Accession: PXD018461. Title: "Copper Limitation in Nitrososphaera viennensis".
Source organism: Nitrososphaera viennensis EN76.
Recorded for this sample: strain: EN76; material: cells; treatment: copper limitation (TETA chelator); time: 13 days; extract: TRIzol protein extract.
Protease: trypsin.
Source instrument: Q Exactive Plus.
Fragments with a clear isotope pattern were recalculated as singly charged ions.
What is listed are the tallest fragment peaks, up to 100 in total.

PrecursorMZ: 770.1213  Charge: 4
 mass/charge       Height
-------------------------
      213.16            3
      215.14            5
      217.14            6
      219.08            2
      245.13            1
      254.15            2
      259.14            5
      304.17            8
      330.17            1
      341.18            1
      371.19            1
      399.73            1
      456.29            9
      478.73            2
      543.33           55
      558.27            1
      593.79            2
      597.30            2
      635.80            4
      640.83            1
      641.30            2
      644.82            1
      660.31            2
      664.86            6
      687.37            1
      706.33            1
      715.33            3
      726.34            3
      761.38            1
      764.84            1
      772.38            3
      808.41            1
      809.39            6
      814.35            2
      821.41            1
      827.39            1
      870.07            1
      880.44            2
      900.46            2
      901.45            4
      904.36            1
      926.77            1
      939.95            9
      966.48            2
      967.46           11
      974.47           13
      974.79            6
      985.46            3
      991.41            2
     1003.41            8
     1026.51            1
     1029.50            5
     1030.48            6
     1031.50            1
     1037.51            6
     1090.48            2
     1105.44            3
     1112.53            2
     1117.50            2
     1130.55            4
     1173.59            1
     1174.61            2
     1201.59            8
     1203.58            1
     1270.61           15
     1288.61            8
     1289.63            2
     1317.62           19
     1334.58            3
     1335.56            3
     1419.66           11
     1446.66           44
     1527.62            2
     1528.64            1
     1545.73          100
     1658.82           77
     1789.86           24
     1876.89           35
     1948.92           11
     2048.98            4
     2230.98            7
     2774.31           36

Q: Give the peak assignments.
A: 456.29 (y4); 543.33 (y5 +S); 901.45 (y8 +END); 1030.48 (y9 +E); 593.79 (y10^2 +R); 1317.62 (y11 +M); 1446.66 (y12 +E); 1545.73 (y13 +V); 1658.82 (y14 +I); 1789.86 (y15 +M); 597.30 (y15^3); 1876.89 (y16 +S); 974.47 (y17^2 +A); 2048.98 (y18 +T); 2774.31 (y24); 304.17 (b3 +GVF); 900.46 (b8); 1029.50 (b9 +E); 1130.55 (b10 +T); 1201.59 (b11 +A); 1288.61 (b12 +S); 644.82 (b12^2); 1419.66 (b13 +M); 715.33 (y12-NH3^2); 821.41 (y14-NH3^2); 1112.53 (b10-H2O); 1270.61 (b12-H2O); 635.80 (b12-H2O^2); 1173.59 (a11); 213.16 (internal-IV); 217.14 (internal-MI-CO); 219.08 (internal-SM); 245.13 (internal-MI)

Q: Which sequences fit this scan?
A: GVFPLRDDETASMIVEMREENDSPLAR
Confidence: 0.99

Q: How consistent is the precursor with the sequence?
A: The m/z calculates to 770.1221, so the error is -1.1 ppm.

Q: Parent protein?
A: Lysine biosynthesis enzyme (lysX2, A0A060HKA9), residues 141 to 167.

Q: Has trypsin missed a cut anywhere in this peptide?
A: 2 (after R6 and R18).